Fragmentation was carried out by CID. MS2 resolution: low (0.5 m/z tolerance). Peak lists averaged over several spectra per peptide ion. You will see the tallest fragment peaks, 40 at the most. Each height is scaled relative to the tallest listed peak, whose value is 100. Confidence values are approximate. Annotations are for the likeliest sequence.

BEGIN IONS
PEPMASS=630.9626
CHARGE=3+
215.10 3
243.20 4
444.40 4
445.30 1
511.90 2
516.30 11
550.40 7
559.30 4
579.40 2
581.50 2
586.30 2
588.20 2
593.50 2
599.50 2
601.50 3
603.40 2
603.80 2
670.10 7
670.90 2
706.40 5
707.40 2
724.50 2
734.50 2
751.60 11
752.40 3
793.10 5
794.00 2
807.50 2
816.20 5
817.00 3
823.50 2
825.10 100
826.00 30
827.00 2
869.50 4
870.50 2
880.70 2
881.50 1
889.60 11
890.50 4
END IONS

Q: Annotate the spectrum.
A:
ion	m/z
y4	444.40
y5 +D	559.30
y6 +F	706.40
y7 +Y	869.50
y10 2+ +QGM(ox)	601.50
y11 2+ +H	670.10
y12 2+ +Y	751.60
y13 2+ +F	825.10
y14 2+ +E	889.60
b2 +LE	243.20
a2	215.10
y4 13C	445.30
y6 13C	707.40
y7 13C	870.50

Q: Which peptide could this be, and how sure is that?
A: LEFYHQGM(ox)YFDTPVK
Chance of being right: 0.99